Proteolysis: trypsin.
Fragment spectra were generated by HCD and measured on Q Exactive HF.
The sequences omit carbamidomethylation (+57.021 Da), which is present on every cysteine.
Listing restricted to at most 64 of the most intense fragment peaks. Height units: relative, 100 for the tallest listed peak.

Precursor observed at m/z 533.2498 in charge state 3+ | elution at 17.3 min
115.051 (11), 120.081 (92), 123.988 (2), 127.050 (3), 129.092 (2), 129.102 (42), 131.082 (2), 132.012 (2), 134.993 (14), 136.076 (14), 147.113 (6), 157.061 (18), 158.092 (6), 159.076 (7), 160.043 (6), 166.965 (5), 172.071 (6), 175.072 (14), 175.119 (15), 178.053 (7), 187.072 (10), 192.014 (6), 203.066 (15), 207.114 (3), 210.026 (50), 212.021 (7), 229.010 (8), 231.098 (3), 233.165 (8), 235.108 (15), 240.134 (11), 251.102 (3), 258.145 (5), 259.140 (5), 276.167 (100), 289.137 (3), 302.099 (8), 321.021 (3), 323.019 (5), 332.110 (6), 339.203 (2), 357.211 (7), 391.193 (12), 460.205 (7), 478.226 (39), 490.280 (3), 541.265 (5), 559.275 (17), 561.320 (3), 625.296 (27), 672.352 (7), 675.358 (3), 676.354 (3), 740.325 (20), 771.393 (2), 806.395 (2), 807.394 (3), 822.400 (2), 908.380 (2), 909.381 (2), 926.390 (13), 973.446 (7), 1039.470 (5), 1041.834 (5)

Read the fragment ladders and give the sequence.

The precursor has m/z 533.2498 and charge 3+, which gives a neutral mass of 1596.728 Da.

From the C-terminus, the y series, with water plus one proton (19.018) as its origin:
y1 175.119: +156.101 = R
y2 276.167: +101.048 = T
y3 391.193: +115.026 = D
y4 478.226: +87.033 = S
y5 625.296: +147.070 = F
y6 740.325: +115.029 = D
y 926.390: +186.065 = possibly W, or A + D, or E + G
y 1039.470: +113.080 = L/I
The whole peptide (MH+) lies 558.26 above the last y ion, matching an open gap

The b ladder begins at 1.007 (a proton) and is read from the N-terminus:
b2 203.066: +202.059 = possibly A + M, or D + S
b3 332.110: +129.044 = E
b4 460.205: +128.095 = K
b5 559.275: +99.070 = V
b6 672.352: +113.077 = L/I
b 973.446: +301.094 = possibly D + W

Sequence with mass gaps: (202.059 Da)EKVL(186.065 Da)DFSDTR. Mass does not tell L from I, so L stands for either.

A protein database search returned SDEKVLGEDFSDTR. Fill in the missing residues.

The gap of 202.059 is SD, calculated 202.059.
The gap of 186.065 is GE, calculated 186.064.
Whole peptide: calculated 1596.727 Da, measured 1596.728.

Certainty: 99%
Labelled peaks: [(175.119, "y1+"), (276.167, "y2+"), (391.193, "y3+"), (478.226, "y4+"), (625.296, "y5+"), (740.325, "y6+"), (926.390, "y8+"), (1039.470, "y9+"), (203.066, "b2+"), (332.110, "b3+"), (460.205, "b4+"), (559.275, "b5+"), (672.352, "b6+"), (973.446, "b9+"), (158.092, "y1-NH3+"), (259.140, "y2-NH3+"), (908.380, "y8-H2O+"), (541.265, "b5-H2O+"), (175.072, "a2+"), (159.076, "int(GE-CO)"), (187.072, "int(GE)"), (207.114, "int(FS-CO)"), (235.108, "int(FS)"), (240.134, "int(EK-H2O)"), (258.145, "int(EK)"), (302.099, "int(GED)"), (339.203, "int(EKV-H2O)"), (357.211, "int(EKV)"), (120.081, "immonium F"), (909.381, "y8-H2O+ 13C")]